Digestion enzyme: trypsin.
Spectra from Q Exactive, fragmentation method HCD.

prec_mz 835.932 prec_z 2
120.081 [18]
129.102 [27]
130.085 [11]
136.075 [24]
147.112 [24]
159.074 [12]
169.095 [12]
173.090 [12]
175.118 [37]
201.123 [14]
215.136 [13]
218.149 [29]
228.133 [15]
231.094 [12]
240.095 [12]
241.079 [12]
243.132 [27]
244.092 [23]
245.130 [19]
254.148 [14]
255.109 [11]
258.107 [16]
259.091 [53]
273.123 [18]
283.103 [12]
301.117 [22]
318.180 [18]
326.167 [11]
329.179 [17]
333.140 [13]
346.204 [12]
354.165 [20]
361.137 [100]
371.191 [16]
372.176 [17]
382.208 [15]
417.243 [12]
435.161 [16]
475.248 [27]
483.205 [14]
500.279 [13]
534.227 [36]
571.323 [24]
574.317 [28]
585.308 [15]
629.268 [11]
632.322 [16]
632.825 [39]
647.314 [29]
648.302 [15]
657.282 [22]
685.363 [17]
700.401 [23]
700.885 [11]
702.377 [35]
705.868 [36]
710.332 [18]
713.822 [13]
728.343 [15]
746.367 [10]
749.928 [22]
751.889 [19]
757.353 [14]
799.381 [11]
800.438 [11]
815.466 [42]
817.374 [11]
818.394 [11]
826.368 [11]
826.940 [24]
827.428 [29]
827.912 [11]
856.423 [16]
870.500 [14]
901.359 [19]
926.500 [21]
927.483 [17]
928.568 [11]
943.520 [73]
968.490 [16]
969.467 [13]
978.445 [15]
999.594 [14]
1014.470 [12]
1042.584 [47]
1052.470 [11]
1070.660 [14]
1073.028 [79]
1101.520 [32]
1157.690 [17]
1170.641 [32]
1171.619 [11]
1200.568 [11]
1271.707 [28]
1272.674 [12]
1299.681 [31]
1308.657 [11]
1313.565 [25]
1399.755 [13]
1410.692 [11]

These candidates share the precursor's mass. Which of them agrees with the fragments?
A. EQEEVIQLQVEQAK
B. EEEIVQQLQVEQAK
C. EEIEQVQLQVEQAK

The answer is EEIEQVQLQVEQAK, option C. The b and y ions that match come to 10 for A, 11 for B and 15 for C.

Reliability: secure
Interpreted peaks:
m/z 147.112: y1+
m/z 218.149: y2+
m/z 346.204: y3+
m/z 475.248: y4+
m/z 574.317: y5+
m/z 702.377: y6+
m/z 815.466: y7+
m/z 943.520: y8+
m/z 1042.584: y9+
m/z 1170.641: y10+
m/z 1299.681: y11+
m/z 259.091: b2+
m/z 372.176: b3+
m/z 629.268: b5+
m/z 728.343: b6+
m/z 129.102: y1-H2O+
m/z 130.085: y1-NH3+
m/z 201.123: y2-NH3+
m/z 329.179: y3-NH3+
m/z 926.500: y8-NH3+
m/z 241.079: b2-H2O+
m/z 354.165: b3-H2O+
m/z 483.205: b4-H2O+
m/z 710.332: b6-H2O+
m/z 231.094: a2+
m/z 371.191: internal IEQ